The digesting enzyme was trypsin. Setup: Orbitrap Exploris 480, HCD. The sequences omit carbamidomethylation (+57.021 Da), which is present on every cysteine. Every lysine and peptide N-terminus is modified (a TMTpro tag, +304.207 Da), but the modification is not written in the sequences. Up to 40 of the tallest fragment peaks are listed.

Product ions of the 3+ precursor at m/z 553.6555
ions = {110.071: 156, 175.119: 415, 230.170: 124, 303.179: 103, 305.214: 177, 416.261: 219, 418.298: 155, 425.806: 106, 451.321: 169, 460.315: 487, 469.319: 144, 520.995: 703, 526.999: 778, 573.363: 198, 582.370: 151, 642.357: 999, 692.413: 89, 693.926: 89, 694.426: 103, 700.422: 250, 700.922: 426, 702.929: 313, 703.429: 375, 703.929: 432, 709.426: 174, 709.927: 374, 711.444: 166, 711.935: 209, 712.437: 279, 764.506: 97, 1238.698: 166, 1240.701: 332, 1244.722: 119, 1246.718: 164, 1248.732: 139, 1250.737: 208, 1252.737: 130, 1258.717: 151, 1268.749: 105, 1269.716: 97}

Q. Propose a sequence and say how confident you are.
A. LKS(+79.97)PEIQR
How sure: very high, 99%

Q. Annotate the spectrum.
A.
mz,ion
175.12,y_1
303.18,y_2
305.21,cleaved tag
416.26,y_3
418.30,b_1
425.81,b_2(2+)
460.32,b_3-98(2+)
521.00,parent-98(3+)
573.36,b_5-98(2+)
642.36,y_5

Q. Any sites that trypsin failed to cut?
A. Cleavage did not occur after K2; the total is 1.

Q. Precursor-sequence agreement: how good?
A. Using the theoretical m/z of 553.6544, one obtains an error of +2.0 ppm.

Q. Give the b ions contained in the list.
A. b1 and b2.

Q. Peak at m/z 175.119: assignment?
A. The m/z 175.119 peak is y_1, meaning the last residue (R), charge 1+.